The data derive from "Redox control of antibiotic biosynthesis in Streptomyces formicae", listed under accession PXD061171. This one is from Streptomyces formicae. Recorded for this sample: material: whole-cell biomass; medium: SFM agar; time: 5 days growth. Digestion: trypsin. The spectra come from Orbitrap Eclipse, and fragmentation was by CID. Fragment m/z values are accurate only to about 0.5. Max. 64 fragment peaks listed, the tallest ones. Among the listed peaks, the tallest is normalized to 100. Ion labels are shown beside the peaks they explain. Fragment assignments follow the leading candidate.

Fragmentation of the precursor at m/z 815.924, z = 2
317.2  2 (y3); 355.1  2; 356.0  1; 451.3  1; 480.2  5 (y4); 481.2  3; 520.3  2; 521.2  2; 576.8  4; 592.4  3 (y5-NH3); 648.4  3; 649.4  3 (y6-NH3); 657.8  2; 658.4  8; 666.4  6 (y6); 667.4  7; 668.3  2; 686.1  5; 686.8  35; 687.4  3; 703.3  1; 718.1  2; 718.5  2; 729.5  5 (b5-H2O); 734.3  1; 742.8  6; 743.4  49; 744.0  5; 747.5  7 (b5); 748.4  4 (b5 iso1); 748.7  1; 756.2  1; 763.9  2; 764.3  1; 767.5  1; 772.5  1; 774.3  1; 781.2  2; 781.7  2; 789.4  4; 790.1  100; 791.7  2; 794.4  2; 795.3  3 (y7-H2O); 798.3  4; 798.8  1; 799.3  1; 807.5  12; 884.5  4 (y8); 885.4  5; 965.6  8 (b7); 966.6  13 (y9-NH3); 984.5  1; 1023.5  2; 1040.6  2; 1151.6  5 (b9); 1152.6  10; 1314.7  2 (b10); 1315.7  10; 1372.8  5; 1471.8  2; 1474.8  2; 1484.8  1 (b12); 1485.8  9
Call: [+304.2071]-GGTQVAFGEYGIQ
Conf.: confident, 99%
Modifications: a TMTpro tag on the N-terminus | Calculated monoisotopic mass: 1629.8323 Da | Matched intensity: 17% | Backbone bonds with an ion: 5 of 12 | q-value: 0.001 | Protein match: Large ribosomal subunit protein uL16 (rplP, A0A291QDE3) | Residues: 23-35 | Measured neutral mass: 1629.833 Da | Cleavage: one end was not made by the enzyme | Residues whose order the peaks leave open: G1-V5, A6-F7, G8-E9, G11-I12